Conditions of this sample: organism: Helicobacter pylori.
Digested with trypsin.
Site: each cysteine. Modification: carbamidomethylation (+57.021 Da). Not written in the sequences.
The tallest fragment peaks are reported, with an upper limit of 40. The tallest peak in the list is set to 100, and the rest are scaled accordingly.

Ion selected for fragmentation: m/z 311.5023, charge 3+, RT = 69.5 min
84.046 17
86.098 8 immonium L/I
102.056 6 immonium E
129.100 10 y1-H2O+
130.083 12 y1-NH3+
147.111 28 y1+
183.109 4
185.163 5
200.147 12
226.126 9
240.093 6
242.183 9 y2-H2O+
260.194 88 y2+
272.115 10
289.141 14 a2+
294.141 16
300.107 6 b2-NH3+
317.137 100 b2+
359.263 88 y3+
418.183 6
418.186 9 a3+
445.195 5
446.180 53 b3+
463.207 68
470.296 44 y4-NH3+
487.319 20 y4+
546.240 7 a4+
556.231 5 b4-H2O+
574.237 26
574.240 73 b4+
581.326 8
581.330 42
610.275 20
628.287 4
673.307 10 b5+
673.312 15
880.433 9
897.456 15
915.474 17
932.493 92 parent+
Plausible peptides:
1. RCEQVLK (99%)
PTMs: only the fixed ones
Chemical formula: C38H69N13O12S
Monoisotopic mass: 931.4909 Da
Mass error: -6.3 ppm
Organism: Helicobacter pylori